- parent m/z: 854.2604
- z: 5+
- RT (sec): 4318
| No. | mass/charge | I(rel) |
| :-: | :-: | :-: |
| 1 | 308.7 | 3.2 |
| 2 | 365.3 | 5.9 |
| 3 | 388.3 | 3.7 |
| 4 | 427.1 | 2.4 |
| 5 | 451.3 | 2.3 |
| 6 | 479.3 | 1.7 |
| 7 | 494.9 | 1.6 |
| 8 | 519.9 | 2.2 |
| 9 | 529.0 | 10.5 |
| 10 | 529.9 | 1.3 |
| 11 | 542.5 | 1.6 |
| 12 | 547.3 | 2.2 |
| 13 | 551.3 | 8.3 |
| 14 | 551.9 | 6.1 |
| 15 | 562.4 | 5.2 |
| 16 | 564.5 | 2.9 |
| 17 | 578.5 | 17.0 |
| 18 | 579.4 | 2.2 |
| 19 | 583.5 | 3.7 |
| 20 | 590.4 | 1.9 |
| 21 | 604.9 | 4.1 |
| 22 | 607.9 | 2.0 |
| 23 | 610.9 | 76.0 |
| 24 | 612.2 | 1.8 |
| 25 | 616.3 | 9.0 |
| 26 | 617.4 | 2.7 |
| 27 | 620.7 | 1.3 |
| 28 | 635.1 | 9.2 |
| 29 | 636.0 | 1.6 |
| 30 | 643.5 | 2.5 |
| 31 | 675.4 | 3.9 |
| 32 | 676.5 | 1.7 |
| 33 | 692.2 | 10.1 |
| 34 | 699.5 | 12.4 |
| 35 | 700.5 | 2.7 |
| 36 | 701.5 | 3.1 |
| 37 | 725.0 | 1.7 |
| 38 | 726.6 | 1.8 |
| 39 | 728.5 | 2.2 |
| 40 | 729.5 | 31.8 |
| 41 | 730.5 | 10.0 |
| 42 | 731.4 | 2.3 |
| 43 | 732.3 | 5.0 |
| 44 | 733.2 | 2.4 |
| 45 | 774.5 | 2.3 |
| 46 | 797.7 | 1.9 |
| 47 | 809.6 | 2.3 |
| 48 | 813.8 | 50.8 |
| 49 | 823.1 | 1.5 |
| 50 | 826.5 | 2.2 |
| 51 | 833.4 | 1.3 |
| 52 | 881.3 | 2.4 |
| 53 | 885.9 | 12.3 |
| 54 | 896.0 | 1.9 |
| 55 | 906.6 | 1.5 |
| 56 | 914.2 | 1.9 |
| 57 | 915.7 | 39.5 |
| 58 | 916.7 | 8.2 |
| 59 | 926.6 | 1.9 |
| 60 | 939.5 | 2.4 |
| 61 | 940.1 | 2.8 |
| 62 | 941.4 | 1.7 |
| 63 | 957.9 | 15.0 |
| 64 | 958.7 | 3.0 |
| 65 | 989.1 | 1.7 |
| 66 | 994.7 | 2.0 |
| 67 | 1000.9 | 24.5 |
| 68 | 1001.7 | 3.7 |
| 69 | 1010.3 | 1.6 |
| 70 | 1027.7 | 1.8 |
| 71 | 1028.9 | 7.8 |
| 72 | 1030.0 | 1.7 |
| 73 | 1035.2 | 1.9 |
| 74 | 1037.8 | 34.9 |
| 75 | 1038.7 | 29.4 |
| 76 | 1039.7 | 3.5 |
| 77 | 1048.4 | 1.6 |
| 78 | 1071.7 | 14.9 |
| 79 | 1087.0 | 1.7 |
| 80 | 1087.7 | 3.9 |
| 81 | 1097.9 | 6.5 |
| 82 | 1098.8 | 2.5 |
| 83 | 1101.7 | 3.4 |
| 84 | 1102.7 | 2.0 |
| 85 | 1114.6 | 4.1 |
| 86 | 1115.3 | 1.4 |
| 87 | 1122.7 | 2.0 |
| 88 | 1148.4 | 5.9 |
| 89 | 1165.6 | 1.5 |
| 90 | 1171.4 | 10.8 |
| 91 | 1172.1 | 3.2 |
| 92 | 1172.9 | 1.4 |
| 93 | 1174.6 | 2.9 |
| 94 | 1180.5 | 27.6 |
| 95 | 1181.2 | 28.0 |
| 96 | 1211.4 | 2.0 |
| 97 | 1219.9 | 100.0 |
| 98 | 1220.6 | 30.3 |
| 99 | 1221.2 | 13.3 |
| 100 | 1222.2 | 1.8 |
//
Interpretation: [TMTpro]-SSHLPTEVIEK[TMTpro]PPAVPVSFEFSDAK[TMTpro]DENER (0.99)
PTMs: a TMTpro tag on the N-terminus, a TMTpro tag on K11 and a TMTpro tag on K25
Monoisotopic mass: 4266.2630 Da
Error: +0.6 ppm
Bonds covered: 12 of 29
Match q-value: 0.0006
Protein: Microtubule-associated protein 1B (MAP1B, P46821)
Position in protein: 1345-1374
Species: Homo sapiens
Precursor neutral mass: 4266.266 Da
Order not shown by the fragments: S1-H3, T6-E7, P13-V15, P16-V17, S18-D26, E27-R30
Peak identities:
- 547.3: y4
- 939.5: y13^2
- 1037.8: y15^2
- 692.2: y15^3
- 1171.4: y18^2
- 1219.9: y19^2
- 813.8: y19^3
- 957.9: y20^3
- 1000.9: y21^3
- 1071.7: y23^3
- 1180.5: y26^3
- 616.3: b3
- 308.7: b3^2
- 729.5: b4
- 365.3: b4^2
- 826.5: b5
- 529.0: b7^2
- 578.5: b8^2
- 635.1: b9^2
- 699.5: b10^2
- 915.7: b11^2
- 1097.9: b15^2
- 451.3: a2
- 617.4: b3+i
- 730.5: b4+i

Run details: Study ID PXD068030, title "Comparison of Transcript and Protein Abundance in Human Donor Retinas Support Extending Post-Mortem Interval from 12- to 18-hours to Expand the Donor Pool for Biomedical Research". The sample derives from Homo sapiens. Recorded for this sample: material: retina (macular punch inferior to fovea); mixed in multiplex: post-mortem interval 12 h and 18 h, 7 donors; fraction: high pH fraction 29% acetonitrile. Cleavage enzyme: trypsin. Fragmentation was carried out by CID, with Orbitrap Eclipse as the instrument. Fragment tolerance: 0.5 m/z.